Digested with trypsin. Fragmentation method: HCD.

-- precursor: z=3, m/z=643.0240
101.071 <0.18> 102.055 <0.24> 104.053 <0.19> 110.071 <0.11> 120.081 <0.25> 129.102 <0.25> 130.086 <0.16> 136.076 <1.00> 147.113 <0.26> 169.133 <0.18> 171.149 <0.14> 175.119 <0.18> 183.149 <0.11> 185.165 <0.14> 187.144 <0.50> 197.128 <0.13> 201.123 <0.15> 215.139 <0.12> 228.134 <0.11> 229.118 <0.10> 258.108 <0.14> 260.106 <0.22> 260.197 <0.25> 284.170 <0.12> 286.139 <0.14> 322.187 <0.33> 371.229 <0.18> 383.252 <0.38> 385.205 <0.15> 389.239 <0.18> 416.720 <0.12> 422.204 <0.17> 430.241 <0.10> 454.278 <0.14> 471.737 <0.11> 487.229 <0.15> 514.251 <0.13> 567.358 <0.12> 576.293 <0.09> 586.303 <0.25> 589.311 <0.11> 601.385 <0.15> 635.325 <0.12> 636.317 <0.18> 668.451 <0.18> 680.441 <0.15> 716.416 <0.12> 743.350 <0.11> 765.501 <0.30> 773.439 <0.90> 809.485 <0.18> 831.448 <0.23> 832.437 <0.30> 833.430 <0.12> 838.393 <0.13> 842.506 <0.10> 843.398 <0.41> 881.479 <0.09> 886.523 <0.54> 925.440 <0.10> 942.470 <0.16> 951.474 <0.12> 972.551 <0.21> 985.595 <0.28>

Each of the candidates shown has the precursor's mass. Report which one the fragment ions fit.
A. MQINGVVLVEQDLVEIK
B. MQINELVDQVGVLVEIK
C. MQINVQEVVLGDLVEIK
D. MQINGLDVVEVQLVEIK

Option: C; peptide: MQINVQEVVLGDLVEIK.

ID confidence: 99%
Ions assigned: 147.113 -> y1 | 260.197 -> y2 | 389.239 -> y3 | 601.385 -> y5 | 716.416 -> y6 | 773.439 -> y7 | 886.523 -> y8 | 985.595 -> y9 | 260.106 -> b2 | 487.229 -> b4 | 586.303 -> b5 | 843.398 -> b7 | 942.470 -> b8 | 129.102 -> y1-H2O | 130.086 -> y1-NH3 | 371.229 -> y3-H2O | 925.440 -> b8-NH3 | 286.139 -> int. LGD | 385.205 -> int. VLGD | 101.071 -> Q immonium | 102.055 -> E immonium | 104.053 -> M immonium